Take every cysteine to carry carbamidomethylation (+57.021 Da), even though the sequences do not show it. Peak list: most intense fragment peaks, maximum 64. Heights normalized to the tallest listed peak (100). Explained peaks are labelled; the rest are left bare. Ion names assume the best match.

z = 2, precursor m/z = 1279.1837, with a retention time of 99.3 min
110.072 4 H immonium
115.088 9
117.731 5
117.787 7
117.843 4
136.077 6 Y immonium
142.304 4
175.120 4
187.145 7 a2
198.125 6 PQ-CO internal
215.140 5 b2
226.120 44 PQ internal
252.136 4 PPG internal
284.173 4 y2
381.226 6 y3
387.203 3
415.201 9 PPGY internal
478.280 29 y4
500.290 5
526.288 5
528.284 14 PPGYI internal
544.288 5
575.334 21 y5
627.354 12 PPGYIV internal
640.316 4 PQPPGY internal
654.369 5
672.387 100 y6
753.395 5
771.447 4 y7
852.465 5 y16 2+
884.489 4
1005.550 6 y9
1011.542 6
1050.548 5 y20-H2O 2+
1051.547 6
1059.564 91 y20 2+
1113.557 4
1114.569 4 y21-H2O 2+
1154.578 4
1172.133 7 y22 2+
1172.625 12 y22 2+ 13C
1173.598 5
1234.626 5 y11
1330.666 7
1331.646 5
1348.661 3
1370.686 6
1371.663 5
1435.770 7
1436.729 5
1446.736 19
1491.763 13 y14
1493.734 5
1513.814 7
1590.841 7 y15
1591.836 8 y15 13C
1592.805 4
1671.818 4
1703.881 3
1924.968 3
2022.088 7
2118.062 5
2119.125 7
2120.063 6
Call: TIPQPPGYIVGTVNDAYVPPPPHK
Confidence in the match: almost certain, 99%
Formula: C120H181N29O33
Calculated monoisotopic mass: 2556.3377 Da
Cleavages seen: 13 of 23
Species: Candida albicans
Precursor neutral mass: 2556.353 Da

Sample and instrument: The sample was taken from Candida albicans. Proteins were proteolysed with trypsin. Instrument: LTQ Orbitrap Elite; fragmentation: HCD.